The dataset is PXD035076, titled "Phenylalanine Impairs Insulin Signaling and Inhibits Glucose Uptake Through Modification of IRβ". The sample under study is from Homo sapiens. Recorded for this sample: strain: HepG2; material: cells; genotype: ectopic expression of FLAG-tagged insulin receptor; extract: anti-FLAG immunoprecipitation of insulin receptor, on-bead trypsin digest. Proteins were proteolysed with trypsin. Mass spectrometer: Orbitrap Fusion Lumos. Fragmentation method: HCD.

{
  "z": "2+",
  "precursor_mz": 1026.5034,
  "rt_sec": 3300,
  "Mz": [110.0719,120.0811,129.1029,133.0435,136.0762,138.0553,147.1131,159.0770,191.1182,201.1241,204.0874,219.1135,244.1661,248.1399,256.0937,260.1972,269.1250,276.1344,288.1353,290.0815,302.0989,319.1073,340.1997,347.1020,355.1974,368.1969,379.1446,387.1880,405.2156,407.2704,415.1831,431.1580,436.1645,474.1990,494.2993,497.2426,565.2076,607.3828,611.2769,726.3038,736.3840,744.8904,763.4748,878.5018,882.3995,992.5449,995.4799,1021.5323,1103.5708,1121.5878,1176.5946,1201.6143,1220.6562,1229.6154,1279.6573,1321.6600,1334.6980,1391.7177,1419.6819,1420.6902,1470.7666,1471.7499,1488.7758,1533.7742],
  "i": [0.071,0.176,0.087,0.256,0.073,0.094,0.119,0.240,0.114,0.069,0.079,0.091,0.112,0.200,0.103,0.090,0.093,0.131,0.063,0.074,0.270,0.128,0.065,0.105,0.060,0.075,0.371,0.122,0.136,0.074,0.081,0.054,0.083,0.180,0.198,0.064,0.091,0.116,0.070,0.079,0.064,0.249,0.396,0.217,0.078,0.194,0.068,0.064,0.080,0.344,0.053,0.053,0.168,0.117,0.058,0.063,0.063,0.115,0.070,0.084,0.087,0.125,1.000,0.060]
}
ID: [+57.0215]-AFC[+57.0215]EPGNVENNGVLSFIK (low) / AFC[+57.0215]E[+57.0215]PGNVENNGVLSFIK (very low)
Too few site-determining ions to place the modification firmly.
Observed mass: 2050.992 Da
Labelled peaks (best match): y1 at 147.1131; y2 at 260.1972; y3 at 407.2704; y4 at 494.2993; y5 at 607.3828; y7 at 763.4748; b2 at 276.1344; b3 at 436.1645; b4 at 565.2076; y1-H2O at 129.1029; y10-NH3 at 1103.5708; y14-NH3 at 1470.7666; a2 at 248.1399; internal PGN at 269.1250; internal PGNVEN at 611.2769; immonium F at 120.0811; immonium C(cam) at 133.0435